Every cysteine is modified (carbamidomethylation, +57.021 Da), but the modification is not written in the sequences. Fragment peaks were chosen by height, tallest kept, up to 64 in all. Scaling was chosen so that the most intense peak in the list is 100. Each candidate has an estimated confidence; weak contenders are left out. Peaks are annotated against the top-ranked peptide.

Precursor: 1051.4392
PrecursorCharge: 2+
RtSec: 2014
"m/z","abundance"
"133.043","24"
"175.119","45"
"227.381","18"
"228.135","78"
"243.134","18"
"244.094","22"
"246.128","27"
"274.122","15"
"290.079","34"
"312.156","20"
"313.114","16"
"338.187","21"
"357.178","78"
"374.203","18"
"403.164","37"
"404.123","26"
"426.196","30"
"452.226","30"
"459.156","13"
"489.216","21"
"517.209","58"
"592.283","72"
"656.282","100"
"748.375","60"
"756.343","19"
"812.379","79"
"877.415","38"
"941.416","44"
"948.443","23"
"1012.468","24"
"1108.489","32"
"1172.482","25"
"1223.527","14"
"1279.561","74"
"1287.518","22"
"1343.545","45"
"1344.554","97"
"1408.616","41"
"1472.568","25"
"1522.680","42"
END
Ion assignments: 175.119 y1, 338.187 y2, 452.226 y3, 656.282 y5, 812.379 y7, 941.416 y8, 1012.468 y9, 1172.482 y10, 1343.545 y12, 228.135 b2, 357.178 b3, 517.209 b4, 592.283 y5-CH4SO, 748.375 y7-CH4SO, 877.415 y8-CH4SO, 1108.489 y10-CH4SO, 489.216 a4, 243.134 internal-LE, 244.094 internal-NE, 246.128 internal-CL-CO, 274.122 internal-CL, 290.079 internal-EC, 403.164 internal-ECL, 404.123 internal-NEC, 133.043 imm(C(cam))
Putative peptide: LNECLEGNCAEGVGM[Oxidation]NYR, very strong
Modifications: oxidation on M15; Chemical formula: C83H132N26O32S3; Calculated monoisotopic mass: 2100.8663 Da; Bond coverage: 12 of 17; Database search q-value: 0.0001; Protein match: Prothrombin (F2, P00735); Neutral mass: 2100.864 Da; Order taken from the database: L1-N2, L5-E6, G7-N8, G12-V13, G14-M15

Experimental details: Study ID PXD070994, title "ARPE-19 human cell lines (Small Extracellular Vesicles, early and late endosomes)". The material is from Homo sapiens. The sample: strain: ARPE-19; material: small extracellular vesicles. Digestion of the proteins employed trypsin. Acquisition instrument: Q Exactive HF.